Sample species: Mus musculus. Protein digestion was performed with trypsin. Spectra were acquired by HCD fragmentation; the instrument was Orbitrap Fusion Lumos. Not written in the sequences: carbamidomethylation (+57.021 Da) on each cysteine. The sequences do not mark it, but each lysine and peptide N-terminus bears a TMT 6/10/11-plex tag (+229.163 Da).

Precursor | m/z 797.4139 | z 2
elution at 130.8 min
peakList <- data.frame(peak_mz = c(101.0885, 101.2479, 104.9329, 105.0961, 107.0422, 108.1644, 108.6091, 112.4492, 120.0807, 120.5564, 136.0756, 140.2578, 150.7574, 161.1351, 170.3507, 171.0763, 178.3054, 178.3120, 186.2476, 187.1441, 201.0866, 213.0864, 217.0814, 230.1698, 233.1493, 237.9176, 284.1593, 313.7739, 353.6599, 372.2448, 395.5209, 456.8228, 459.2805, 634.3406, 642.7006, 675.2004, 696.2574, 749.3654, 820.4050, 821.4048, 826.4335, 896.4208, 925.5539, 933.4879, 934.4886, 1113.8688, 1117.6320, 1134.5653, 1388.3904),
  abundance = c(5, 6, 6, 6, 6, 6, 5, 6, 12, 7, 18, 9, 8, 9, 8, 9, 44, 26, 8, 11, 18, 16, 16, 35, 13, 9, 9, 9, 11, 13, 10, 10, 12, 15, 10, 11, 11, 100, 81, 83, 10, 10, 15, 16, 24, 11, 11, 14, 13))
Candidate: AAFDDAIAELDTL (high)
Mods: only the fixed ones | Chemical formula: C68[13C]4H113N14[15N]O25 | Theoretical neutral mass: 1592.8137 Da | Error: -0.3 ppm | Matched intensity: 44% | Backbone bonds with an ion: 6 of 12 | Source protein: 14-3-3 protein epsilon (Ywhae, P62259) | Organism: Mus musculus | Measured neutral mass: 1592.813 Da
What each peak is: F immonium 120.0807 | cleaved tag 230.1698 | y2 233.1493 | b2 372.2448 | b4 634.3406 | b5 749.3654 | b6 820.4050 | b6 M+1 821.4048 | b7 933.4879